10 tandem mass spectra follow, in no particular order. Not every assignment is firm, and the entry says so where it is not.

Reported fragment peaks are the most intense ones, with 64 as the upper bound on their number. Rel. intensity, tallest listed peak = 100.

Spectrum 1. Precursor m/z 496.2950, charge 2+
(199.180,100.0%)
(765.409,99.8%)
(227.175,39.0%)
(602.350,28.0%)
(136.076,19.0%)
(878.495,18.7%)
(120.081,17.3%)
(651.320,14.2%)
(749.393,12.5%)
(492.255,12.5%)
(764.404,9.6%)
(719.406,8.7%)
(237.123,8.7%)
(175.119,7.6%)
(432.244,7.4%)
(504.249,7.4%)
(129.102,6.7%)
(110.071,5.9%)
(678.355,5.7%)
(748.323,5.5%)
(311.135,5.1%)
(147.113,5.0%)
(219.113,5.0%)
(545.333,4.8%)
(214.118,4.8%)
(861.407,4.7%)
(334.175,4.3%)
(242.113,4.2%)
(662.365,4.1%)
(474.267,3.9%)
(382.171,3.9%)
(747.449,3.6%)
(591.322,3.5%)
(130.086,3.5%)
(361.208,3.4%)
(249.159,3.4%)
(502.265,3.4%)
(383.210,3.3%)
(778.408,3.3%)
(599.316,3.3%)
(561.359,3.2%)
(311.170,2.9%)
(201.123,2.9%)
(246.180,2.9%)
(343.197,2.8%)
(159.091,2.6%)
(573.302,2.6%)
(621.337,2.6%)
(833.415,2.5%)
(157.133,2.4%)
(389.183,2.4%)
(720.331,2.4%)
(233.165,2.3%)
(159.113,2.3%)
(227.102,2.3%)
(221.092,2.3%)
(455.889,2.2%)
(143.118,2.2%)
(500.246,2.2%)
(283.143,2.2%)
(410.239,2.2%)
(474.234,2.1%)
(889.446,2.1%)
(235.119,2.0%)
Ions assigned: 129.102 = y1-H2O, 130.086 = y1-NH3, 136.076 = immonium Y, 147.113 = y1, 199.180 = a2, 221.092 = internal YG, 227.175 = b2, 246.180 = y2, 334.175 = internal LYG, 343.197 = y3-H2O, 361.208 = y3, 383.210 = y7(2+), 432.244 = y4, 545.333 = y5, 602.350 = y6, 765.409 = y7, 878.495 = y8
Candidate peptides: {"LLYGLAS(fo)VK": 0.90}
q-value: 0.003; From protein: Glutamyl aminopeptidase (ENPEP, Q07075); Precursor neutral mass: 990.575 Da

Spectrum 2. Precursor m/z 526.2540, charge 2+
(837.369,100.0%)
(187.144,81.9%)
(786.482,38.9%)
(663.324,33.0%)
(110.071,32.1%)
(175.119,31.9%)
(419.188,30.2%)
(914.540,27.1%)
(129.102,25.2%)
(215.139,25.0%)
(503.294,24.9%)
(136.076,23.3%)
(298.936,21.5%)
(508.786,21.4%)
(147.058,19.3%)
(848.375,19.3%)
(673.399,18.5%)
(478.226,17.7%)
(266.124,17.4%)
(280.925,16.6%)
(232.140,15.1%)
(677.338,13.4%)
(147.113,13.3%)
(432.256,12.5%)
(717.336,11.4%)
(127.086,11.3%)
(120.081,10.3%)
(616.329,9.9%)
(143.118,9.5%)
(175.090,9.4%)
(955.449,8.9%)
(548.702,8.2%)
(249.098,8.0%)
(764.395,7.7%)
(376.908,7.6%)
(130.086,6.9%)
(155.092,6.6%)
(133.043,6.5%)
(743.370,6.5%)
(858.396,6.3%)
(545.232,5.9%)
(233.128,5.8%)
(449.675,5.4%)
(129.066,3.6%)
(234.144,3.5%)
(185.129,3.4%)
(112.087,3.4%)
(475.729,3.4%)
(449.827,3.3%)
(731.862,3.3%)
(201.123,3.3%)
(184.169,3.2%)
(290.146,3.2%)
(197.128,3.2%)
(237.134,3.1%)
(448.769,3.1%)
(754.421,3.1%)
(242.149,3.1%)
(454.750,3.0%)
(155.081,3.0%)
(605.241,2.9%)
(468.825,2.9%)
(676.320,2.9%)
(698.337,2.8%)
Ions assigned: 112.087 = immonium R-NH3, 133.043 = immonium C(cam), 175.119 = y1, 187.144 = a2, 197.128 = b2-H2O, 201.123 = internal TV, 215.139 = b2, 232.140 = y2, 419.188 = y7(2+), 432.256 = y4, 475.729 = y8(2+), 503.294 = y5, 663.324 = y6, 837.369 = y7
Candidate peptides: {"TLC(pam)C(cam)ATVGR": 0.90}
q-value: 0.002; From protein: Fibrillin-1 (FBN1, P35555); Precursor neutral mass: 1050.493 Da

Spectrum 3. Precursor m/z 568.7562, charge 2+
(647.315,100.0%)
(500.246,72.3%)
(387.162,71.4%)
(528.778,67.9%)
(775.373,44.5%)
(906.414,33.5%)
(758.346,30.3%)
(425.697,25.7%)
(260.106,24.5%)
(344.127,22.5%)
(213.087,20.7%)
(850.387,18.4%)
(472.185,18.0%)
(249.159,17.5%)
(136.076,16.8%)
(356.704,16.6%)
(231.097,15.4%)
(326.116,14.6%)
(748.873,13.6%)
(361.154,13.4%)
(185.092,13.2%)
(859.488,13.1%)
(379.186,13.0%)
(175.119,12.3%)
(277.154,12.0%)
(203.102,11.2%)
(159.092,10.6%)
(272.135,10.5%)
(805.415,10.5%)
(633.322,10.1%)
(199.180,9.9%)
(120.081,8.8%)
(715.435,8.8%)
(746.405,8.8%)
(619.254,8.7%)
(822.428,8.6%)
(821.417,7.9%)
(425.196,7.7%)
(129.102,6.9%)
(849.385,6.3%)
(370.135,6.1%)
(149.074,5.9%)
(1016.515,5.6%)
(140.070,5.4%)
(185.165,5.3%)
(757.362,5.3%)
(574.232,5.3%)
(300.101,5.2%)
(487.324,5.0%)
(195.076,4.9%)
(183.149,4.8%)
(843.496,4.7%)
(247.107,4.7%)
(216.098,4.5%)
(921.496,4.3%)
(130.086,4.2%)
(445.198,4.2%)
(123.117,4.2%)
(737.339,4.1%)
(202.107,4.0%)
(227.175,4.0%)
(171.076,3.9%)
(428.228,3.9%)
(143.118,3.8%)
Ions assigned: 120.081 = immonium F, 175.119 = y1, 203.102 = a2, 213.087 = b2-H2O, 231.097 = b2, 260.106 = internal MQ, 272.135 = y2-H2O, 344.127 = b3-H2O, 361.154 = internal TMQ, 370.135 = y3-NH3, 379.186 = y6-H2O(2+), 387.162 = y3, 445.198 = y7-NH3(2+), 472.185 = b4-H2O, 500.246 = y4, 619.254 = b5-H2O, 647.315 = y5, 757.362 = y6-H2O, 758.346 = y6-NH3, 775.373 = y6, 906.414 = y7
Candidate peptides: {"ETMQFLN(-nh3)DR": 0.75}
Precursor neutral mass: 1135.498 Da

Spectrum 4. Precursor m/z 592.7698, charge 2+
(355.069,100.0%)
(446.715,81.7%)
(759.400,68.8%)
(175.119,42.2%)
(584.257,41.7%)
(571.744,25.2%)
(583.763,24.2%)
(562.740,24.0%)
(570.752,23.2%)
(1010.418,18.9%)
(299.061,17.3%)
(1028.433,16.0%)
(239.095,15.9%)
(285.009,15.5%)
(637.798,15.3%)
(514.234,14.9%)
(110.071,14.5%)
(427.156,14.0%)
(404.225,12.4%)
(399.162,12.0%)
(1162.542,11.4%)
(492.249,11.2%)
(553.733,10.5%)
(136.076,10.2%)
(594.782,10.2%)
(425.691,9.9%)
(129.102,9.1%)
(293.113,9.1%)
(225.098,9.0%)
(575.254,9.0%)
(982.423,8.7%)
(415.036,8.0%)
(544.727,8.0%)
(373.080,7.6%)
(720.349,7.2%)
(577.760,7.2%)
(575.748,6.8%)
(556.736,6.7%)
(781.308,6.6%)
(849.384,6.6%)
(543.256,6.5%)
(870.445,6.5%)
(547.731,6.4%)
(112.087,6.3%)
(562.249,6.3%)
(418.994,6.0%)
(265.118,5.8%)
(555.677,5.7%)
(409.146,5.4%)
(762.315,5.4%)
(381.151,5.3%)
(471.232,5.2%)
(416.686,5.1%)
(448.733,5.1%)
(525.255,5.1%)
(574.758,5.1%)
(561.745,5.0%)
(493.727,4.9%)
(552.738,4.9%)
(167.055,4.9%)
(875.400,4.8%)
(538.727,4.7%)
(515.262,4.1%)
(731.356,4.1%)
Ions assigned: none
Candidate peptides: unknown
Precursor neutral mass: 1183.525 Da

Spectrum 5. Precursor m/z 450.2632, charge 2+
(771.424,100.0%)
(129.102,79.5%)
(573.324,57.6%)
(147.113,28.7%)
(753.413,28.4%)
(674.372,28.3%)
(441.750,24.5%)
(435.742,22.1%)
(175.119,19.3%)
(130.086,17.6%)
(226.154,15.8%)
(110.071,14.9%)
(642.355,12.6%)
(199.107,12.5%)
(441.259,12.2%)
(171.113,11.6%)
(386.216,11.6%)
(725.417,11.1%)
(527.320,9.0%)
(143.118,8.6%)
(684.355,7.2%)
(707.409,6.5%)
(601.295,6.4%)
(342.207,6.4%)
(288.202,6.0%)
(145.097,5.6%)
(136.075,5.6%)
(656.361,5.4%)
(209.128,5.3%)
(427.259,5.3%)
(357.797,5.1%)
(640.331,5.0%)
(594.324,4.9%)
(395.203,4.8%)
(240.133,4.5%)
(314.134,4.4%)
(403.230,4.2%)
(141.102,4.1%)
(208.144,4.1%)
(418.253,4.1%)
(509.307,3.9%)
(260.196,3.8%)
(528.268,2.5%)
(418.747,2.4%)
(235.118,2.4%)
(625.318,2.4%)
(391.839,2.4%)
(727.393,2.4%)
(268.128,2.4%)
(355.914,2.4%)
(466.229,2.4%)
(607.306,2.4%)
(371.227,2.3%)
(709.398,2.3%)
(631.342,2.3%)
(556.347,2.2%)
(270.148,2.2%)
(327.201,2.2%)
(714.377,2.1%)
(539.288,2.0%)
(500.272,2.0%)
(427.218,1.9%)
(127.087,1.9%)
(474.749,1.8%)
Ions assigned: 129.102 = y1-H2O, 130.086 = y1-NH3, 147.113 = y1, 171.113 = internal PT-CO, 199.107 = internal PT, 208.144 = b2-H2O, 209.128 = b2-NH3, 226.154 = b2, 260.196 = y2, 314.134 = internal TPS(fo), 327.201 = b3, 386.216 = y7(2+), 427.218 = internal PS(fo)TL, 441.259 = prec-H2O(2+), 441.750 = prec-NH3(2+), 573.324 = y5, 625.318 = internal PTPS(fo)TL, 640.331 = b6, 656.361 = y6-H2O, 674.372 = y6, 725.417 = a7, 753.413 = b7, 771.424 = y7
Candidate peptides: {"KPTPS(fo)TLK": 0.60, "KPTPST(fo)LK": 0.25}
The peaks do not settle the modification site.
From protein: Collagen alpha-1(IV) chain (COL4A1, P02462); Precursor neutral mass: 898.512 Da

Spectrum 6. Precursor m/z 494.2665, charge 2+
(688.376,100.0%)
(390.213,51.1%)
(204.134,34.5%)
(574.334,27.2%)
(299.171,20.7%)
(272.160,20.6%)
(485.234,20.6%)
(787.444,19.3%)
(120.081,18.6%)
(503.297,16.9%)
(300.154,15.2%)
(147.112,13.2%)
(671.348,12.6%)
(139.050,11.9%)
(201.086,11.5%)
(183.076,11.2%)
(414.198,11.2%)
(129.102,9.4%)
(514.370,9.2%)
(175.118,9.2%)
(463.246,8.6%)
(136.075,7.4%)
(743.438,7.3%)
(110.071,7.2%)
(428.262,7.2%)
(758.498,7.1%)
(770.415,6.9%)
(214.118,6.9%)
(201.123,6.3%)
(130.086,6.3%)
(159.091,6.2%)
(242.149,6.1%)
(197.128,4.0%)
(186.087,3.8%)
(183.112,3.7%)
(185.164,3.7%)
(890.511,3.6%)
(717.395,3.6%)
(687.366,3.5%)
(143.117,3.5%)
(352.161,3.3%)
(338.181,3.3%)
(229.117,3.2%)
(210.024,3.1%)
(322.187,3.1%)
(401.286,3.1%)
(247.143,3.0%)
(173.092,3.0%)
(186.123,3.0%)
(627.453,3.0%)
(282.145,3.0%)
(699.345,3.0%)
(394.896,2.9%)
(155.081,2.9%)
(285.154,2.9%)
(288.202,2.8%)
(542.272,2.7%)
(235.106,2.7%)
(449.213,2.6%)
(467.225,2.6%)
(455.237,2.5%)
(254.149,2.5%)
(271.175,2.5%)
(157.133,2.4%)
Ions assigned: 129.102 = y1-H2O, 130.086 = y1-NH3, 147.112 = y1, 159.091 = immonium W, 173.092 = a2, 183.076 = b2-H2O, 186.087 = internal NA, 186.123 = y2-H2O, 201.086 = b2, 204.134 = y2, 214.118 = internal VN, 272.160 = a3, 282.145 = b3-H2O, 285.154 = internal AVN, 299.171 = internal NAL, 300.154 = b3, 390.213 = y3, 414.198 = b4, 467.225 = b5-H2O, 485.234 = b5, 503.297 = y4, 574.334 = y5, 671.348 = y6-NH3, 688.376 = y6, 770.415 = y7-NH3, 787.444 = y7
Candidate peptides: {"(fo)-TAVNALWGK": 0.75, "T(fo)AVNALWGK": 0.15}
The peaks do not settle the modification site.
From protein: Hemoglobin subunit delta (HBD, P02042); Precursor neutral mass: 986.518 Da

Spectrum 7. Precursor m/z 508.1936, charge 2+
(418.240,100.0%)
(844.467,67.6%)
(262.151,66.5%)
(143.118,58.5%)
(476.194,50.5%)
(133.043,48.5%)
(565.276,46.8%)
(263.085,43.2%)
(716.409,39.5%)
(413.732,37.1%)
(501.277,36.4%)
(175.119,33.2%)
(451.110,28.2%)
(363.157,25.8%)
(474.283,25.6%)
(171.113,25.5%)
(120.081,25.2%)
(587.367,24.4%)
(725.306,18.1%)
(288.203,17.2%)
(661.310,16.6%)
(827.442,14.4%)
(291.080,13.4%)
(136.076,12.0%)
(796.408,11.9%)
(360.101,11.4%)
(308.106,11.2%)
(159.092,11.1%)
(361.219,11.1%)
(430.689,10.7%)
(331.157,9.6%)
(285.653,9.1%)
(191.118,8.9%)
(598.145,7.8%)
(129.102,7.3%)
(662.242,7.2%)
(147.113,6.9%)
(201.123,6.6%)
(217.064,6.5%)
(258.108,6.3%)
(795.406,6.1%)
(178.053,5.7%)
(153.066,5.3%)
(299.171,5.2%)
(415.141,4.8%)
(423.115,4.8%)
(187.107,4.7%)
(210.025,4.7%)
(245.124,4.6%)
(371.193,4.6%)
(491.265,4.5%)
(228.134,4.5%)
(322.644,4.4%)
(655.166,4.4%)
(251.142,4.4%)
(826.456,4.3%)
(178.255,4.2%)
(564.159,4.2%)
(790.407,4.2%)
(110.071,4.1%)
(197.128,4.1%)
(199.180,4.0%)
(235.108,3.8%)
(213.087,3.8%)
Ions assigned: 120.081 = immonium F, 133.043 = immonium C(cam), 175.119 = y1, 245.124 = y2-NH3, 262.151 = y2, 263.085 = a2, 291.080 = b2, 331.157 = y6-CH4SO(2+), 361.219 = y3, 363.157 = y6(2+), 418.240 = y4, 423.115 = a3, 451.110 = b3, 476.194 = prec-CH4SO(2+), 501.277 = y5-CH4SO, 565.276 = y5, 598.145 = b4, 655.166 = b5, 661.310 = y6-CH4SO, 725.306 = y6
Candidate peptides: {"C(pyrocam)FC(cam)M(ox)GVSR": 0.75}
Precursor neutral mass: 1014.373 Da

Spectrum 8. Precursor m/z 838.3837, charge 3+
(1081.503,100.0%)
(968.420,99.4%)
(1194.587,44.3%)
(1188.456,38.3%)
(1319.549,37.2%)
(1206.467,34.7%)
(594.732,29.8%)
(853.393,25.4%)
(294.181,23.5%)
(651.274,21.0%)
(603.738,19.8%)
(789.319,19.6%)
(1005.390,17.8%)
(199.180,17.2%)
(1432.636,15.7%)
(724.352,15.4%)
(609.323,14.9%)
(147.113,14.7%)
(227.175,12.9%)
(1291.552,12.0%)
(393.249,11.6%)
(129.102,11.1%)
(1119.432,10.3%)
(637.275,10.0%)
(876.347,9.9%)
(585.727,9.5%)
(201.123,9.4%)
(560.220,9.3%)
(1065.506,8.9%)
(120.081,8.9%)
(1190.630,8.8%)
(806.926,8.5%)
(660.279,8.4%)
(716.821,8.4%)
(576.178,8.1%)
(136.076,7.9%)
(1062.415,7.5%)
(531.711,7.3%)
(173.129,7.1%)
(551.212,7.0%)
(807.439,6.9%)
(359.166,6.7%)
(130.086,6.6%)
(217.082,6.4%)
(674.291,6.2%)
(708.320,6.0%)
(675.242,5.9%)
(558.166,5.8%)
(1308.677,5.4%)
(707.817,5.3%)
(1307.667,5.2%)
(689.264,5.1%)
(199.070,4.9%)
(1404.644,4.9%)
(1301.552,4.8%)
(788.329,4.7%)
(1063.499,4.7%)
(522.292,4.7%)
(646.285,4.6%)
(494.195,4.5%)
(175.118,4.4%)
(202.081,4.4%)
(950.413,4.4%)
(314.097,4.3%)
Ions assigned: 120.081 = immonium F, 129.102 = y1-H2O, 130.086 = y1-NH3, 147.113 = y1, 173.129 = internal SL-CO, 199.070 = internal SE-H2O, 199.180 = internal LL-CO, 201.123 = internal SL, 202.081 = internal GGS, 217.082 = internal SE, 227.175 = internal LL, 294.181 = y2, 359.166 = b3, 393.249 = y3, 494.195 = b9-H2O(2+), 522.292 = y4, 531.711 = b10(2+), 551.212 = b11-H2O(2+), 560.220 = b11(2+), 594.732 = b12-H2O(2+), 603.738 = b12(2+), 609.323 = y5, 651.274 = b13-H2O(2+), 660.279 = b13(2+), 674.291 = b6, 707.817 = b14-H2O(2+), 708.320 = b14-H2O(2+)+i, 716.821 = b14(2+), 724.352 = y6, 789.319 = b7, 853.393 = y7, 876.347 = b8, 950.413 = y8-H2O, 968.420 = y8, 1005.390 = b9, 1062.415 = b10, 1063.499 = y9-H2O, 1081.503 = y9, 1119.432 = b11, 1188.456 = b12-H2O, 1194.587 = y10, 1206.467 = b12, 1291.552 = a13, 1301.552 = b13-H2O, 1307.667 = y11, 1308.677 = y11+i, 1319.549 = b13, 1404.644 = a14, 1432.636 = b14
Candidate peptides: {"S(fo)SRPSMDSEGGSLLLDEDSEVFK": 0.40, "SS(fo)RPSMDSEGGSLLLDEDSEVFK": 0.40, "SSRPS(fo)MDSEGGSLLLDEDSEVFK": 0.05}
The peaks do not settle the modification site.
From protein: PDZ and LIM domain protein 2 (PDLIM2, Q96JY6); Precursor neutral mass: 2512.129 Da

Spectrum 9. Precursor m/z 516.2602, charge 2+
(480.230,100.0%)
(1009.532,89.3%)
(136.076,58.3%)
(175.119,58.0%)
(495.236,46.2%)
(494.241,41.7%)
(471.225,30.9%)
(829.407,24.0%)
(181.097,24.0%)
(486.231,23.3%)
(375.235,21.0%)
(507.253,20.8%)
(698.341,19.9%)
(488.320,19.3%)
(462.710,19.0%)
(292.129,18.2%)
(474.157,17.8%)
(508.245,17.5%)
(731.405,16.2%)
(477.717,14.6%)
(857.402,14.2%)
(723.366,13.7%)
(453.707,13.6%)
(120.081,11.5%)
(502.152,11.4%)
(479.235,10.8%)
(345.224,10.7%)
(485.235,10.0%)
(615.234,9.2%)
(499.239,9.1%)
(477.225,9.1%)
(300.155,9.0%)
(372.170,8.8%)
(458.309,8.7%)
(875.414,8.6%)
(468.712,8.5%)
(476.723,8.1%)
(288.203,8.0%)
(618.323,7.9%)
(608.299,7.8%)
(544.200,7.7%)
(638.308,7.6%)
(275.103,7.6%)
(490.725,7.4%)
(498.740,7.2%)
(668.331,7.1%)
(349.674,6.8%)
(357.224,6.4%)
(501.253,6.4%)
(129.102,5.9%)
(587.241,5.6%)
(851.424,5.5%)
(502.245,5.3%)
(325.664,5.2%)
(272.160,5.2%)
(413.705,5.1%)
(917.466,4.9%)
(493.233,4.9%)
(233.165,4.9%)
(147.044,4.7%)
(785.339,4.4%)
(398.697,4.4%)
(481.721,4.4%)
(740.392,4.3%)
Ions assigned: 136.076 = immonium Y, 175.119 = y1, 275.103 = b2-NH3, 288.203 = y2, 292.129 = b2, 357.224 = y3-H2O, 375.235 = y3, 488.320 = y4, 507.253 = prec-H2O(2+), 544.200 = b4, 723.366 = y6-NH3, 740.392 = y6, 829.407 = a7, 851.424 = y7-NH3, 857.402 = b7
Candidate peptides: {"YQTELSLR, carrying a sodium ion in place of a proton (+21.982 Da) at an undetermined site": 0.90}
From protein: Keratin, type I cuticular Ha1 (KRT31, Q15323); Precursor neutral mass: 1030.506 Da

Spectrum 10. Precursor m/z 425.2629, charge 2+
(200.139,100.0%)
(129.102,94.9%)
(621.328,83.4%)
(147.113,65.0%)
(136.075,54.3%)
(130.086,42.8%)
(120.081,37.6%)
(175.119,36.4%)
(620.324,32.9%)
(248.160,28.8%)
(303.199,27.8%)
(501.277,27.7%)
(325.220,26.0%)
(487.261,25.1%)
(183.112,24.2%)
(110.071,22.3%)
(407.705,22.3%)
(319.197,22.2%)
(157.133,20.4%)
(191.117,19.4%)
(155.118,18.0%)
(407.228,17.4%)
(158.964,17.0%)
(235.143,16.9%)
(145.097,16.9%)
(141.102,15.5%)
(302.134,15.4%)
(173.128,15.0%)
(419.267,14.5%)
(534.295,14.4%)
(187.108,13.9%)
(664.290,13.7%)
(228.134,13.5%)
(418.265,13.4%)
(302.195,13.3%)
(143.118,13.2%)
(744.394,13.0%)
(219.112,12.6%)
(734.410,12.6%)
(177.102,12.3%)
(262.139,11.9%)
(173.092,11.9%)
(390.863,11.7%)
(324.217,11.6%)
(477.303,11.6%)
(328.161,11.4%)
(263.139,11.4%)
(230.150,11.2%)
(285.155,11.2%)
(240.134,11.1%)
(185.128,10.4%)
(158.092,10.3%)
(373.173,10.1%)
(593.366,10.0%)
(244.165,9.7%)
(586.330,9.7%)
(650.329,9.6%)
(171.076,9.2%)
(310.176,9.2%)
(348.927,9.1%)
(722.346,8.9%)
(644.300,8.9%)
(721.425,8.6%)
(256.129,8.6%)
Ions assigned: 120.081 = immonium F, 129.102 = y1-H2O, 130.086 = y1-NH3, 147.113 = y1, 418.265 = y4, 721.425 = y6
Candidate peptides: {"KK(fo)FTGIK": 0.20, "K(fo)KFTGIK": 0.10}
The peaks do not settle the modification site.
Precursor neutral mass: 848.511 Da

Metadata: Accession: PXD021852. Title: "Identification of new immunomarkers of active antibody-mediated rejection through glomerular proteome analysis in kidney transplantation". This sample is of Homo sapiens origin. Digestion of the proteins employed trypsin. Spectra were acquired on Orbitrap Fusion Lumos.